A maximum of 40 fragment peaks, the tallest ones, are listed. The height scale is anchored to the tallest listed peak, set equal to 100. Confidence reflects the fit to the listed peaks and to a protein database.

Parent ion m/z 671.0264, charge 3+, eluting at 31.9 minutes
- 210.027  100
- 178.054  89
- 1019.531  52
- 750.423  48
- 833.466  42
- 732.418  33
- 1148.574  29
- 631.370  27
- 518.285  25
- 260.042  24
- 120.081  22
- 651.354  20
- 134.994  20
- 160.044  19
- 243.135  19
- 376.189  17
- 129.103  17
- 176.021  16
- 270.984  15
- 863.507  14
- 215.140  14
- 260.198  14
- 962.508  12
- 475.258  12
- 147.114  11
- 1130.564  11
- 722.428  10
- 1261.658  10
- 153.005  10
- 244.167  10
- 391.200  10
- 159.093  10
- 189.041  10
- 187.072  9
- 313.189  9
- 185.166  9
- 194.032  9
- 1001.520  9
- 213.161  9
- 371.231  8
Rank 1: FKDFIVLEGETTIEEIK
Certainty: 0.99
Competing matches: none
Molecular formula: C93H147N19O30; Precursor mass error: +0.6 ppm; Intensity explained: 60%; Bonds covered: 12 of 16; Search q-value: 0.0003
Peak labels: {"1019.531": "y9", "750.423": "b6", "833.466": "y7", "732.418": "y6", "1148.574": "y10", "631.370": "y5", "518.285": "y4", "120.081": "imm F", "651.354": "b5", "243.135": "internal LE", "376.189": "internal DFI", "129.103": "y1-H2O", "863.507": "b7", "215.140": "internal TI", "260.198": "y2", "962.508": "y8", "475.258": "internal DFIV", "147.114": "y1", "1130.564": "y10-H2O", "722.428": "a6", "1261.658": "y11", "391.200": "b3", "187.072": "internal EG", "185.166": "internal IV-CO", "1001.520": "y9-H2O", "213.161": "internal IV", "371.231": "y3-H2O"}

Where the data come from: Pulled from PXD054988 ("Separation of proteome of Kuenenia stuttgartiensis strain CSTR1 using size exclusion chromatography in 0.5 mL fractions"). Organism: Candidatus Kuenenia stuttgartensis. Experimental condition: run type: fraction series; strain: CSTR1; material: cell extract; extract: size exclusion fraction F3 (0.5 mL); fraction: F3. Proteins were cut into peptides with trypsin. Data were collected with HCD fragmentation on Orbitrap Fusion.